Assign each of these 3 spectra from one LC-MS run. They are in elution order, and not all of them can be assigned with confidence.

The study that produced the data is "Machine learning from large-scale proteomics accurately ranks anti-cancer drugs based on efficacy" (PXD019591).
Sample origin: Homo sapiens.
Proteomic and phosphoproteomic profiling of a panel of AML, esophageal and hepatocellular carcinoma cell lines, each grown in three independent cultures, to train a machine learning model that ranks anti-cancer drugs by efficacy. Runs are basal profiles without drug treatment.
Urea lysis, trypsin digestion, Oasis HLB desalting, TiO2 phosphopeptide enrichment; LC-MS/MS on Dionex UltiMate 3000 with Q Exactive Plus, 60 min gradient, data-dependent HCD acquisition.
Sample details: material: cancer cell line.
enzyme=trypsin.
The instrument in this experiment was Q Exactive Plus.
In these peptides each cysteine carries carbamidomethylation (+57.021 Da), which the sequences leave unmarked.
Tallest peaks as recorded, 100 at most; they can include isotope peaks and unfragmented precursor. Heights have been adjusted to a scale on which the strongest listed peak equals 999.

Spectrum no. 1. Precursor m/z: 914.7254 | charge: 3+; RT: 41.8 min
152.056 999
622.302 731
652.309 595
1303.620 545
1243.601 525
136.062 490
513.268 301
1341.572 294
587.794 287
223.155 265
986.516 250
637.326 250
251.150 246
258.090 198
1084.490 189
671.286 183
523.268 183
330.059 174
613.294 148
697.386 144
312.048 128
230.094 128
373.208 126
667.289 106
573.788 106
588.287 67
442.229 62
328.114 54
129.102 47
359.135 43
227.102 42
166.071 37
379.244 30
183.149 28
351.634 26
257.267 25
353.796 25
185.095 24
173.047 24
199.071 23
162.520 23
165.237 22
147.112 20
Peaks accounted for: 129.102 (y1-H2O), 147.112 (y1), 223.155 (a2), 227.102 (internal EP), 230.094 (internal PC-CO), 251.150 (b2), 258.090 (internal PC), 359.135 (internal PCT), 373.208 (y3), 379.244 (b3), 442.229 (y4-H3PO4), 513.268 (y5-H3PO4), 523.268 (b9-H3PO4^2), 587.794 (b10-H3PO4^2), 622.302 (y12-H3PO4^2), 637.326 (b5), 652.309 (b11-H3PO4^2), 671.286 (y12^2), 697.386 (y7-H3PO4), 986.516 (y10-H3PO4), 1084.490 (y10), 1243.601 (y12-H3PO4), 1303.620 (b11-H3PO4), 1341.572 (y12)
Best match: HIKEEPLS[+79.9663]EEEPCTSTAIAS[+79.9663]PEK
P(correct): 99%

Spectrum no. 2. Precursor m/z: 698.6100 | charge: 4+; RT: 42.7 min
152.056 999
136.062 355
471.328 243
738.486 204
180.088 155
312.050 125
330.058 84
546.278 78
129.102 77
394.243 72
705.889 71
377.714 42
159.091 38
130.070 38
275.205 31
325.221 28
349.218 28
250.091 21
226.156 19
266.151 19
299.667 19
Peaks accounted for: 129.102 (y1-H2O), 159.091 (imm. W), 226.156 (b2), 266.151 (internal PPA), 275.205 (y2), 325.221 (internal PVK), 377.714 (b8-H3PO4^2), 394.243 (b4), 471.328 (y4), 705.889 (y13^2), 738.486 (y7)
Best match: KPPAPPS[+79.9663]PVQSQSPSTNWSPAVPVKK
P(correct): 55%
Not ruled out: KPPAPPSPVQSQS[+79.9663]PSTNWSPAVPVKK [25%]; KPPAPPSPVQS[+79.9663]QSPSTNWSPAVPVKK [5%]
These differ only in where the modification sits.

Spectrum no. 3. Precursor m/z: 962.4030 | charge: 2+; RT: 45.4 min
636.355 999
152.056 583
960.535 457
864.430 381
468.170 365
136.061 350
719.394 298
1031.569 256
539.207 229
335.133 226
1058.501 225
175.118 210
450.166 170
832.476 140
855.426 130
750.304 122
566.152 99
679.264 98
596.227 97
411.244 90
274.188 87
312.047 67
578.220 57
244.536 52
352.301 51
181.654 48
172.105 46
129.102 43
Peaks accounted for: 175.118 (y1), 274.188 (y2), 411.244 (y3), 468.170 (b5-H3PO4), 539.207 (b6-H3PO4), 566.152 (b5), 596.227 (b7-H3PO4), 636.355 (y5), 719.394 (y6-H3PO4), 832.476 (y7-H3PO4), 960.535 (y9-H3PO4), 1031.569 (y10-H3PO4), 1058.501 (y9)
Best match: [-17.0265]-QAST[+79.9663]DAGTAGALT[+79.9663]PQHVR
P(correct): 50%
Not ruled out: [-17.0265]-QAS[+79.9663]TDAGTAGALT[+79.9663]PQHVR [45%]
These differ only in where the modification sits.